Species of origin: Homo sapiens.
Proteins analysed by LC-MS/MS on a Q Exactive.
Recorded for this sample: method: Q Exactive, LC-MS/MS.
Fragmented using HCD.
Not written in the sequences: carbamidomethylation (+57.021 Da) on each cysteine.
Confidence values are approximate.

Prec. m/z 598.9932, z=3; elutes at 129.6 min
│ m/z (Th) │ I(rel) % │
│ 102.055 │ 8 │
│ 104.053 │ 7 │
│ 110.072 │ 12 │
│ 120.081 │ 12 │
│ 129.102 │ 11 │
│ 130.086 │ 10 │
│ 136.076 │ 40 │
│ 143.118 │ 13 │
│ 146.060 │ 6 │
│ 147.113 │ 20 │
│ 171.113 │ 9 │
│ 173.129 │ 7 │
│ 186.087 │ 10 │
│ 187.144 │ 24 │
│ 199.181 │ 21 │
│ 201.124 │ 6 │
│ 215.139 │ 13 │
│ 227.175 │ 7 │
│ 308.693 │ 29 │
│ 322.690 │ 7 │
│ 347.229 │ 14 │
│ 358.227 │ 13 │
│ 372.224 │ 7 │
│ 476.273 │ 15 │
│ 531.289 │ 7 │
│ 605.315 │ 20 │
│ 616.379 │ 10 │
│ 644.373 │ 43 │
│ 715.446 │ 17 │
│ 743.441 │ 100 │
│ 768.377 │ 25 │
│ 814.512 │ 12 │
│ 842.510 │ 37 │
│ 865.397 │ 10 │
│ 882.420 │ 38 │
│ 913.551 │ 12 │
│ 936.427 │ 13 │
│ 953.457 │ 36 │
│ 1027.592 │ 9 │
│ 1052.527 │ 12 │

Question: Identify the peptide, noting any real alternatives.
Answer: SSLRSIVVANYEESIK
Match confidence: confident, 99%
Alternatives: none

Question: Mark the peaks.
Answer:
- Imm-E, 102.055
- y(1)-H2O, 129.102
- y(1)-NH3, 130.086
- Imm-Y, 136.076
- VA-CO internal, 143.118
- y(1), 147.113
- VA internal, 171.113
- SL-CO internal, 173.129
- AN internal, 186.087
- SL internal, 201.124
- b(6)++, 322.690
- y(3), 347.229
- b(7)++, 372.224
- y(4), 476.273
- b(5), 531.289
- y(5), 605.315
- a(6), 616.379
- b(6), 644.373
- a(7), 715.446
- b(7), 743.441
- y(6), 768.377
- a(8), 814.512
- b(8), 842.510
- y(7)-NH3, 865.397
- y(7), 882.420
- b(9), 913.551
- y(8)-NH3, 936.427
- y(8), 953.457
- b(10), 1027.592
- y(9), 1052.527

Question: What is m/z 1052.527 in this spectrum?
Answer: For m/z 1052.527, the assignment is y(9): the last 9 residues (VANYEESIK), charge 1+.

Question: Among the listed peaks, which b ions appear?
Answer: b5, b6, b7, b8, b9 and b10.

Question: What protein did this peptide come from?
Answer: 4-hydroxyphenylpyruvate dioxygenase (HPD, P32754), residues 222 to 237.